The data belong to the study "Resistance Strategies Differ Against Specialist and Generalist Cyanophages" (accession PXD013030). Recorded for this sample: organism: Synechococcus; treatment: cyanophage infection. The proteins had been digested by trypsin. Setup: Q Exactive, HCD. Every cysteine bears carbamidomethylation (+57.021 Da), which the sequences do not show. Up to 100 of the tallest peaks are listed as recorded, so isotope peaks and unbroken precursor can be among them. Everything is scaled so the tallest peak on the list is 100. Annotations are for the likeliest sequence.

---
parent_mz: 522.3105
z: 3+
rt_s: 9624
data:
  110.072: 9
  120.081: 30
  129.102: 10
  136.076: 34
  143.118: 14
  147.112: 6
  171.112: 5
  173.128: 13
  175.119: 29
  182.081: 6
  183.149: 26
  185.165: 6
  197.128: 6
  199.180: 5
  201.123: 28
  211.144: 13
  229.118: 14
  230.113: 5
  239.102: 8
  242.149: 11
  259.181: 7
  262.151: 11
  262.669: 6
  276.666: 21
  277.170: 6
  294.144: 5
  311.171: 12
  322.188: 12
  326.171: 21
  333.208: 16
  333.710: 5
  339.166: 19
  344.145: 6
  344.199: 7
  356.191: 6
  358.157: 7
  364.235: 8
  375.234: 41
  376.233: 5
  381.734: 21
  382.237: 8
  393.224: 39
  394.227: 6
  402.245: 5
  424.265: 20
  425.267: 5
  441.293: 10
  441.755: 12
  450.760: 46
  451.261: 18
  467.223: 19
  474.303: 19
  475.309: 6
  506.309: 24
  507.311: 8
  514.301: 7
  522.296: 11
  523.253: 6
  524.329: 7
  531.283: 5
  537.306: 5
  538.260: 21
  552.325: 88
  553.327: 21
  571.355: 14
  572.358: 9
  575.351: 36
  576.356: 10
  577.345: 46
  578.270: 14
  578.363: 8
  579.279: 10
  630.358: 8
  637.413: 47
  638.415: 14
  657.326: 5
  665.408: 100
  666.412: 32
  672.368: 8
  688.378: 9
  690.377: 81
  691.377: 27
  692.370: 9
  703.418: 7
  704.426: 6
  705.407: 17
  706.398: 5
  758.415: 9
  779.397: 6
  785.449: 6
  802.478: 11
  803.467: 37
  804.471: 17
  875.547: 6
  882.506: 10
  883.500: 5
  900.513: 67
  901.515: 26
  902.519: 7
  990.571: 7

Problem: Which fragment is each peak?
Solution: 175.119 y1 +R, 262.151 y2 +S, 375.234 y3 +I, 474.303 y4 +V, 575.351 y5 +T, 690.377 y6 +D, 803.467 y7 +L, 900.513 y8 +P, 450.760 y8²⁺, 424.265 b4, 552.325 b5 +Q, 276.666 b5²⁺, 665.408 b6 +L, 333.208 b6²⁺, 381.734 b7²⁺ +P, 875.547 b8 +L, 990.571 b9 +D, 672.368 y6-H2O, 785.449 y7-H2O, 882.506 y8-H2O, 441.755 y8-H2O²⁺, 537.306 b10-H2O²⁺, 524.329 a5, 637.413 a6, 143.118 int. GL-CO, 171.112 int. GL, 173.128 int. TV-CO, 183.149 int. LP-CO, 201.123 int. TV, 211.144 int. LP, 229.118 int. LD, 242.149 int. LQ, 326.171 int. PLD, 277.170 b5²⁺ M+1, 333.710 b6²⁺ M+1, 382.237 b7²⁺ M+1, 425.267 b4 M+1, 451.261 y8²⁺ M+1, 475.309 y4 M+1, 553.327 b5 M+1, 576.356 y5 M+1, 638.415 a6 M+1, 666.412 b6 M+1, 691.377 y6 M+1, 804.471 y7 M+1, 901.515 y8 M+1, 902.519 y8 M+2

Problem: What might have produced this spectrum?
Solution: RPGLQLPLDTVISR [0.99]

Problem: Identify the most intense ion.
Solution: m/z 665.408 is labelled b6, which refers to the first 6 residues (RPGLQL), charge 1+.

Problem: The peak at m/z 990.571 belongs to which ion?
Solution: You are looking at b9 at m/z 990.571, which corresponds to the first 9 residues (RPGLQLPLD), charge 1+.

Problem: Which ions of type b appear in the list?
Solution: b4, b5, b6, b7, b8 and b9.

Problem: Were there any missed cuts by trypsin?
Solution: Missed sites: 0.